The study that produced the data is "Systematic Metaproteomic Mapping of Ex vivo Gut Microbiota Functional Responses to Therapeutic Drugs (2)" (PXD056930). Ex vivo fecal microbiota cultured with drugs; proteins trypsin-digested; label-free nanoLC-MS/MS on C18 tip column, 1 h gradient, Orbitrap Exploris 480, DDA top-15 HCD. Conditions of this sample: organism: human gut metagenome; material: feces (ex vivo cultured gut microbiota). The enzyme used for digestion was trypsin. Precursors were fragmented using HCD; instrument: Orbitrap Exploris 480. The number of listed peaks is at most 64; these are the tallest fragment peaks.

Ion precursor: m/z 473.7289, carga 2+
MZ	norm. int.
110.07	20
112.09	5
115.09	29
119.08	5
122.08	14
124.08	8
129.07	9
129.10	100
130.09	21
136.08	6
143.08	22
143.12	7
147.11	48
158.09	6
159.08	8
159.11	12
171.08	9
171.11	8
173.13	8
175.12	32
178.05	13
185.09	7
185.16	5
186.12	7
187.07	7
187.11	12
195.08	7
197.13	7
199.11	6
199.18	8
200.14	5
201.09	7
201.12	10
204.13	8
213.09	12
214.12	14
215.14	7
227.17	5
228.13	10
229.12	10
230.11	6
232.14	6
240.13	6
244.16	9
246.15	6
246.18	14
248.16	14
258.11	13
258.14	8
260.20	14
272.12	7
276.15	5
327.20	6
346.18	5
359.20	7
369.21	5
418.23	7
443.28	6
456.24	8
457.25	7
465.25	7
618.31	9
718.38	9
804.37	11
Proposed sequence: AADAAEAAEK (secure, 99%)
Formula: C38H63N11O17
Monoisotopic mass: 945.4403 Da
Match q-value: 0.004
Peptide ends: one end was not made by the enzyme
Fragment matches: y1 147.11, y2 276.15, y4 418.23, y6 618.31, y8 804.37, b2 143.08, b3 258.11, y1-H2O 129.10, y1-NH3 130.09, y2-H2O 258.14, a2 115.09, a3 230.11, internal AAE 272.12